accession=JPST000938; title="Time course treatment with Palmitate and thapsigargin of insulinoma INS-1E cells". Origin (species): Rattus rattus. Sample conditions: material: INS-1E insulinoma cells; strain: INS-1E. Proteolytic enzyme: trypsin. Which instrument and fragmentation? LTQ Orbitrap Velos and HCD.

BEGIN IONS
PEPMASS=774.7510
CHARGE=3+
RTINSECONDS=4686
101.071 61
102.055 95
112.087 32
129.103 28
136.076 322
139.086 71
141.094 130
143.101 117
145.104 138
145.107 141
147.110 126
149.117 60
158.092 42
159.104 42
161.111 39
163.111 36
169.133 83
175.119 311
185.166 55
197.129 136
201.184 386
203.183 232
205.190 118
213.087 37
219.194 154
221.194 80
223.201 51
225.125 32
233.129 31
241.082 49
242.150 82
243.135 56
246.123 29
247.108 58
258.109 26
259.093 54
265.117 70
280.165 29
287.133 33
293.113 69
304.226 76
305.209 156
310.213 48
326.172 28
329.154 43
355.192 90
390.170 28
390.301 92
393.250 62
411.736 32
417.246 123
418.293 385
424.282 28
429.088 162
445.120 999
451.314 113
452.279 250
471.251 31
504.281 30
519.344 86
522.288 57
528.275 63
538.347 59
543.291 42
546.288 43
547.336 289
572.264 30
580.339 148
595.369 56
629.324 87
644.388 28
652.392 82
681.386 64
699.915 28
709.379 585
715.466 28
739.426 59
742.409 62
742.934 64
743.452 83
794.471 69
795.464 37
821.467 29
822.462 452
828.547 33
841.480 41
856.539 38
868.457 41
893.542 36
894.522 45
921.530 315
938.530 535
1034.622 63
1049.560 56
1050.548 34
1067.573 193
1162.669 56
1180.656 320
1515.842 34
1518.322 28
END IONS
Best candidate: [iTRAQ8plex]-FQELVLQYEESGGSK[iTRAQ8plex]
Assignment confidence: confident
Modified residues: an iTRAQ 8-plex tag on the N-terminus and an iTRAQ 8-plex tag on K15; Molecular formula: C90[13C]14H164N24[15N]2O33; Precursor error: -2.3 ppm; Intensity explained: 29%; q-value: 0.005; Protein: tRNA 4-demethylwyosine synthase (AdoMet-dependent) (Tyw1, A0ABZ3NNP0); Residues: 775-789; Neutral mass: 2321.231 Da
Ions assigned:
  451.314 y1
  538.347 y2
  595.369 y3
  652.392 y4
  739.426 y5
  868.457 y6
  452.279 b1
  580.339 b2
  709.379 b3
  822.462 b4
  921.530 b5
  1034.622 b6
  1162.669 b7
  424.282 a1
  681.386 a3
  794.471 a4
  893.542 a5
  504.281 internal VLQY
  101.071 imm(Q)
  102.055 imm(E)
  136.076 imm(Y)
  305.209 tag ion
  795.464 a4+i